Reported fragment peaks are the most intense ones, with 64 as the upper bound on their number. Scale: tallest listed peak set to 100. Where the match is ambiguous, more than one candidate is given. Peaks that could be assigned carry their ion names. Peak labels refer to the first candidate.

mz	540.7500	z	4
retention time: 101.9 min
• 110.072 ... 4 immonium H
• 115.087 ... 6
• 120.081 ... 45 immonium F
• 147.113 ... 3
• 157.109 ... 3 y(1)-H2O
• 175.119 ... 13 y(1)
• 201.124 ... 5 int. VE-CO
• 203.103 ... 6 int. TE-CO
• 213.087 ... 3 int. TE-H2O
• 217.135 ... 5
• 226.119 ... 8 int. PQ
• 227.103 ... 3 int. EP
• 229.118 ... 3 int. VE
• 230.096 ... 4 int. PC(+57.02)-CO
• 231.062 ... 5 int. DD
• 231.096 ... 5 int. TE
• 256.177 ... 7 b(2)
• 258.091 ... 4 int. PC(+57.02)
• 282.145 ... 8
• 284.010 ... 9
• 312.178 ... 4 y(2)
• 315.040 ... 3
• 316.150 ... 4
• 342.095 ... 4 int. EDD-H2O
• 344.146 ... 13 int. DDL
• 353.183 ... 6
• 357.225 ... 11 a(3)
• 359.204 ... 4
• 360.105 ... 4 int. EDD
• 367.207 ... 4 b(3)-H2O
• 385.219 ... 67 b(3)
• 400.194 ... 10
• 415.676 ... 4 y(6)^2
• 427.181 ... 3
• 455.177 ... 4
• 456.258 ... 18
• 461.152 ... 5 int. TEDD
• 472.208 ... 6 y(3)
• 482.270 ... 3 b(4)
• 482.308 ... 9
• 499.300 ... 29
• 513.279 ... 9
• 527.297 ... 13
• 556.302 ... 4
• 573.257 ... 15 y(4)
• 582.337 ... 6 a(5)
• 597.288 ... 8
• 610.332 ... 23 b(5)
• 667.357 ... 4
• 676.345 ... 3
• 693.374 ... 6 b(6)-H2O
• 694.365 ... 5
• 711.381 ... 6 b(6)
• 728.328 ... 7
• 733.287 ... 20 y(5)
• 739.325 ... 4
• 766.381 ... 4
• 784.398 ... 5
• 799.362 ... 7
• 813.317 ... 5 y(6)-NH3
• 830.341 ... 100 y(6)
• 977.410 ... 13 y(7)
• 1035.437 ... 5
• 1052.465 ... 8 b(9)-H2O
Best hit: RVEPQTEDDLFPC(+57.02)TC(+57.02)HR
Certainty: 0.90
Modified residues: carbamidomethylation on C13 and carbamidomethylation on C15; Calculated monoisotopic mass: 2158.9524 Da; Backbone bonds with an ion: 12 of 16; From protein: Protein O-glucosyltransferase 2 (POGLUT2, Q6UW63); Organism: Homo sapiens; Precursor neutral mass: 2158.971 Da

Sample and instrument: The sample was obtained from Homo sapiens. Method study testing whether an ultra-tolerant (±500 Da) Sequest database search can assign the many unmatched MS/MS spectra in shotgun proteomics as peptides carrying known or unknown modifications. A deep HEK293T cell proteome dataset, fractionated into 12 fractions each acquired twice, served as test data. Sample conditions: strain: HEK293T; material: cells; method: Q Exactive, data-dependent MS/MS. The sample was digested using trypsin. For these spectra the fragmentation method was HCD.